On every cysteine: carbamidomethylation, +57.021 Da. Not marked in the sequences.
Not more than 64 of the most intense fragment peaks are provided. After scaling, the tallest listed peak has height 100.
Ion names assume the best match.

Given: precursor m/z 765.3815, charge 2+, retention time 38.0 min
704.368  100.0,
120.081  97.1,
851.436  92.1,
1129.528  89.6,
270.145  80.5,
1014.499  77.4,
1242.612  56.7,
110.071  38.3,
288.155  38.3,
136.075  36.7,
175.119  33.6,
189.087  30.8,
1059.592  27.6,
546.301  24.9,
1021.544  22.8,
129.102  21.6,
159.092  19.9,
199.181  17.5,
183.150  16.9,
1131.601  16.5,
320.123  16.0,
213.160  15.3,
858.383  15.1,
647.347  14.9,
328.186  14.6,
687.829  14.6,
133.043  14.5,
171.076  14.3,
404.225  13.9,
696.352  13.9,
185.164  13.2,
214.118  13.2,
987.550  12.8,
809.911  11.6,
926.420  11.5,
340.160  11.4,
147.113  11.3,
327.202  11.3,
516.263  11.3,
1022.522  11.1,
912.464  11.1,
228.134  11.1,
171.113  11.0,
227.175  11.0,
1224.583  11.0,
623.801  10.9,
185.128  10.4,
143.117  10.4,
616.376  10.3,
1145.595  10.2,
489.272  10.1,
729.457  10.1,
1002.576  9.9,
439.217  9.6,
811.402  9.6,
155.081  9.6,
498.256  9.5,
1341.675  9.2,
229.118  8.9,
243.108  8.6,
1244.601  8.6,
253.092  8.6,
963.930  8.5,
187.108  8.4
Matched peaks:
mz,ion
704.368,y7
120.081,imm(F)
851.436,y8
1129.528,y10
270.145,b3-H2O
1014.499,y9
1242.612,y11
288.155,b3
136.075,imm(Y)
175.119,y1
189.087,b2
546.301,y5
213.160,int(VL)
647.347,y6
328.186,int(VLD)
171.076,b2-H2O
185.164,int(VL-CO)
516.263,b5
228.134,int(VQ)
498.256,b5-H2O
1341.675,y12
229.118,int(LD)
187.108,int(SV)
ID: TSVLDYFGTGSVQR
Match confidence: 99%
Other candidates: n/a
Modifications: none; Chemical formula: C67H104N18O23; Mass error: -2.4 ppm; Intensity explained: 62%; From protein: Replication factor C subunit 1 (RFC1, P35251); Observed mass: 1528.748 Da

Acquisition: Sample: Homo sapiens. The sample: run type: fraction series; strain: Hep3B; material: cells; health: hepatocellular carcinoma; method: Q Exactive, data-dependent LC-MS/MS; fraction: fraction 13. Which fragmentation method? HCD.